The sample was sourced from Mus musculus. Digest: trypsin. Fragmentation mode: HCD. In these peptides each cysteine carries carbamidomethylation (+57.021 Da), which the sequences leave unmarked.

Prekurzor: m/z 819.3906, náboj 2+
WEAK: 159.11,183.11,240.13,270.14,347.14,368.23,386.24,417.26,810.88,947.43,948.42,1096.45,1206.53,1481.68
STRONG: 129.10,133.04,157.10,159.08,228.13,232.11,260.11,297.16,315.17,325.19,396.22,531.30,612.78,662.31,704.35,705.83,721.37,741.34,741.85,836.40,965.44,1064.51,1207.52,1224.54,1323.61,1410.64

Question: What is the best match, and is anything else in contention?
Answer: {"GVASVCVEDW[Trp->Kynurenin]NNRK": "good"}

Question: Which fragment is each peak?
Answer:
- y9, 1224.54
- y7, 965.44
- b2, 157.10
- a2, 129.10
- y8, 1064.51
- y5, 721.37
- b4-H2O, 297.16
- y6, 836.40
- b3, 228.13
- b4, 315.17
- y10, 1323.61
- y9++, 612.78
- y12++ iso1, 741.85
- y11, 1410.64
- y12++, 741.34
- b5-H2O, 396.22
- y11++, 705.83
- y9-NH3, 1207.52
- int VC, 260.11
- immonium C(cam), 133.04
- y10++, 662.31
- y4, 531.30
- y5-NH3, 704.35
- int VC-CO, 232.11
- int AS, 159.08
- y12, 1481.68
- y7-NH3, 948.42
- int SVC, 347.14
- y7-H2O, 947.43
- y9-H2O, 1206.53
- y3, 417.26
- parent-NH3++, 810.88

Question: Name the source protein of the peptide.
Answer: Immunoglobulin heavy constant mu (Ighm, P01872), residues 287 to 300.

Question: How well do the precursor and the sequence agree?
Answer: With a calculated m/z of 819.3887, the error comes to +2.4 ppm.

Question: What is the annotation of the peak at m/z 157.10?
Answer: m/z 157.10 is assigned as b2, that is, the first 2 residues (GV), charge 1+.